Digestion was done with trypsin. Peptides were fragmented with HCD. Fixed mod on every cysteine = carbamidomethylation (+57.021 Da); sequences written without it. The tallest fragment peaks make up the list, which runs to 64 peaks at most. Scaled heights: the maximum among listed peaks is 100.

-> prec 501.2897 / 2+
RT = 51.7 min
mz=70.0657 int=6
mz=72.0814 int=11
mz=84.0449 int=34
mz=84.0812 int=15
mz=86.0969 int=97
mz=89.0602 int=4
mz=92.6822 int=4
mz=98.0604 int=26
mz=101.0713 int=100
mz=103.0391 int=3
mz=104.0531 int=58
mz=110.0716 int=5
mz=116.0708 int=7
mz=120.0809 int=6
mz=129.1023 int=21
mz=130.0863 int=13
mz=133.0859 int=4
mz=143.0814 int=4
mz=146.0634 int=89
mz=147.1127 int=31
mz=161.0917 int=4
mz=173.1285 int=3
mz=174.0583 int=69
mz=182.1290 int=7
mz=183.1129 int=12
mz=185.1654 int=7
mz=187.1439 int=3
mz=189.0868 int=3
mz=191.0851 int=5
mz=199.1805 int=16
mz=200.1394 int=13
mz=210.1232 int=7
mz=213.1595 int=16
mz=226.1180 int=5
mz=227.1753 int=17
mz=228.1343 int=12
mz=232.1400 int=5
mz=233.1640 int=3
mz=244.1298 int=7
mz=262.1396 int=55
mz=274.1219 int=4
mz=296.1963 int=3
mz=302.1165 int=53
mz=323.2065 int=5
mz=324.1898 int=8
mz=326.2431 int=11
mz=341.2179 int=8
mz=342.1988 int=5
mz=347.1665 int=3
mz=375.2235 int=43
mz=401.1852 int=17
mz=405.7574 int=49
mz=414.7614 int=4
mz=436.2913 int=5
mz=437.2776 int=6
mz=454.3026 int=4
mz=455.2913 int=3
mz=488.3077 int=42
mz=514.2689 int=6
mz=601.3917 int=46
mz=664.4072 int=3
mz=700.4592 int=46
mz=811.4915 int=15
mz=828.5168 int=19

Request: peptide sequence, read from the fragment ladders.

The precursor's neutral mass is 1000.565 Da, given m/z 501.2897 and charge 2+.

y fragments, read from the C-terminus, starting with one water and one proton (19.018):
y1 147.1127: +128.0949 = K
y2 262.1396: +115.0269 = D
y3 375.2235: +113.0839 = L/I
y4 488.3077: +113.0842 = L/I
y5 601.3917: +113.0840 = L/I
y6 700.4592: +99.0675 = V
y7 828.5168: +128.0576 = Q
From the final y ion to the full peptide (MH+): 173.06 = M with the terminal +42.01

Beginning at a proton (1.007), read the b ions from the N-terminus:
b1 174.0583: +173.0510 = M with the terminal +42.01
b2 302.1165: +128.0582 = Q
b3 401.1852: +99.0687 = V
b4 514.2689: +113.0837 = L/I

The matched sequence, [+42.0106]-MQVILLDK, has a theoretical mass of 1000.563 Da. These steps cannot tell L from I.

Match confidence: almost certain, 99%
Annotated peaks: 72.0814 is imm V; 84.0449 is imm Q-NH3; 84.0812 is imm K-NH3; 86.0969 is imm L/I; 101.0713 is imm Q; 104.0531 is imm M; 129.1023 is y1-H2O; 130.0863 is y1-NH3; 146.0634 is a1; 147.1127 is y1; 174.0583 is b1; 185.1654 is int(VI-CO); 199.1805 is int(IL-CO); 200.1394 is int(QV-CO); 213.1595 is int(VI); 227.1753 is int(IL); 228.1343 is int(QV); 244.1298 is y2-H2O; 262.1396 is y2; 274.1219 is a2; 302.1165 is b2; 326.2431 is int(VIL); 341.2179 is int(QVI); 375.2235 is y3; 401.1852 is b3; 405.7574 is y7-H2O^2+; 414.7614 is y7^2+; 454.3026 is int(QVIL); 488.3077 is y4; 514.2689 is b4; 601.3917 is y5; 700.4592 is y6; 811.4915 is y7-NH3; 828.5168 is y7